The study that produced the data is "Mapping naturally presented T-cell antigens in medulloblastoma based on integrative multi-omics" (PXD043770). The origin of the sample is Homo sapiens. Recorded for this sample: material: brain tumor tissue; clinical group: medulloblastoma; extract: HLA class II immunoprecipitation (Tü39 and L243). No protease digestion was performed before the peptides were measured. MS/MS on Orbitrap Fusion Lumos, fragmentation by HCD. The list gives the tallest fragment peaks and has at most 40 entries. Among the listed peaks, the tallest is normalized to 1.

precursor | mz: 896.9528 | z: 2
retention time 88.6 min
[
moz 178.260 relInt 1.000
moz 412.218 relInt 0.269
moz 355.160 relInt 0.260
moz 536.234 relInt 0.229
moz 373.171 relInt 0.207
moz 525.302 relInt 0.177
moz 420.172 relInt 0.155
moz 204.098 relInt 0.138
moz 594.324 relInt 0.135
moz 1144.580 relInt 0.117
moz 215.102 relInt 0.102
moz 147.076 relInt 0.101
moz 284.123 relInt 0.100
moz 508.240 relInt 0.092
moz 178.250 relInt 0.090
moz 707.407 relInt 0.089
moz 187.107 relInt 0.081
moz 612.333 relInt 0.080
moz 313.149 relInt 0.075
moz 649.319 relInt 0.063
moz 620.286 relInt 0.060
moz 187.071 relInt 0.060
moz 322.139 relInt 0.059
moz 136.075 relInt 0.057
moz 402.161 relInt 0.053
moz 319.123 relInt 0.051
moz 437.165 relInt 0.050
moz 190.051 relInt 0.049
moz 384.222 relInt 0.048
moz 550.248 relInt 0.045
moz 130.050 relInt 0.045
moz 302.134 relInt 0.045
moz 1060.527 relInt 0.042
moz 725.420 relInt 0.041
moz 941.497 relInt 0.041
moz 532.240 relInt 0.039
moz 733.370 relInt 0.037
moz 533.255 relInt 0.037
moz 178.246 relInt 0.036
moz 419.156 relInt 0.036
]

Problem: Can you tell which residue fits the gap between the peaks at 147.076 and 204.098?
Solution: They sit 57.022 apart, and that matches glycine (G) (residue mass 57.021).

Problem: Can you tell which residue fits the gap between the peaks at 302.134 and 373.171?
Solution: Between the peaks lies a gap of 71.037, matching alanine (A), for which the residue mass is 71.037.

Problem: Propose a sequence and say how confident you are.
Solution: DVSAYIPTNVISITDGQ [0.99]

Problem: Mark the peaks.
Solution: 130.050 (y1-NH3), 136.075 (immonium Y), 147.076 (y1), 187.071 (y2-NH3), 187.107 (a2), 204.098 (y2), 215.102 (b2), 284.123 (b3-H2O), 302.134 (b3), 313.149 (internal-PTN), 319.123 (y3), 322.139 (internal-SAY), 355.160 (b4-H2O), 373.171 (b4), 402.161 (y4-H2O), 412.218 (internal-PTNV), 420.172 (y4), 508.240 (a5), 525.302 (internal-PTNVI), 533.255 (y5), 536.234 (b5), 612.333 (internal-PTNVIS), 620.286 (y6), 649.319 (b6), 733.370 (y7), 1060.527 (b10), 1144.580 (y11)

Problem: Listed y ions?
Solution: y1, y2, y3, y4, y5, y6, y7 and y11.

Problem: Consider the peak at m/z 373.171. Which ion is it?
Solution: The ion at m/z 373.171 is b4, corresponding to the first 4 residues (DVSA), charge 1+.